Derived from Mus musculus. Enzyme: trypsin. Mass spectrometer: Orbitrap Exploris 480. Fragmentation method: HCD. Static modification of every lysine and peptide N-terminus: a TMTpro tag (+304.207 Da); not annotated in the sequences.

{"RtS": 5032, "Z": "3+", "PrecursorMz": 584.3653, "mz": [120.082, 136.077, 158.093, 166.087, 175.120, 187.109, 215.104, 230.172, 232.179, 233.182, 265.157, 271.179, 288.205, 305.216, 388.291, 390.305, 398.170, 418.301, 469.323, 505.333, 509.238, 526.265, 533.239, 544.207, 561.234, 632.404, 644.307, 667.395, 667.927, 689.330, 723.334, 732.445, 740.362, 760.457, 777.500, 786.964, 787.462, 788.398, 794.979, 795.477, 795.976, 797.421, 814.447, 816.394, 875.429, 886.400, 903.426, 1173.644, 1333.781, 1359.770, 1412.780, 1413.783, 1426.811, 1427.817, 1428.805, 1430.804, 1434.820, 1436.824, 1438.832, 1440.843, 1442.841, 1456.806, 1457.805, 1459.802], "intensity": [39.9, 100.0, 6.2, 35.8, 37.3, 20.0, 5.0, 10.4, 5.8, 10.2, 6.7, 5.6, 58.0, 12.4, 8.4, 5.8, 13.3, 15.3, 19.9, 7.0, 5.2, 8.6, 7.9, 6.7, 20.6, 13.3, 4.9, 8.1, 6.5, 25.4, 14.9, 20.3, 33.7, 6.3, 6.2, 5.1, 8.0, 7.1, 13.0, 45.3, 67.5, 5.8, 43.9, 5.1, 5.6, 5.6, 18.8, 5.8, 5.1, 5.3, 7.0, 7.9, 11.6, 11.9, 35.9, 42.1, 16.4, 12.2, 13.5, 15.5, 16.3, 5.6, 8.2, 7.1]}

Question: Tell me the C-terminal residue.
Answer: Arginine, i.e. R.

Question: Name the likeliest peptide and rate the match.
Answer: LSKPGTAAELR
Assignment confidence: 0.99

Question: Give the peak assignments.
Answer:
| m/z | ion |
|---|---|
| 175.120 | y1 |
| 288.205 | y2 |
| 814.447 | y8 |
| 1333.781 | y10 |
| 667.395 | y10^2 |
| 418.301 | b1 |
| 505.333 | b2 |
| 469.323 | b3^2 |
| 632.404 | b7^2 |
| 667.927 | b8^2 |
| 732.445 | b9^2 |
| 158.093 | y1-17 |
| 271.179 | y2-17 |
| 797.421 | y8-17 |
| 390.305 | a1 |
| 305.216 | cleaved tag |

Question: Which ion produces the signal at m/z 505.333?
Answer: The identity of the m/z 505.333 peak is b2: the first 2 residues (LS), charge 1+.

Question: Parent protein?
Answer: Dedicator of cytokinesis protein 11 (Dock11, A2AF47), residues 11 to 21 (other genes whose proteins hold it: 1).

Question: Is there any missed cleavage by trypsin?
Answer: None were missed.

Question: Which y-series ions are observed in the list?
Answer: y1, y2, y8 and y10.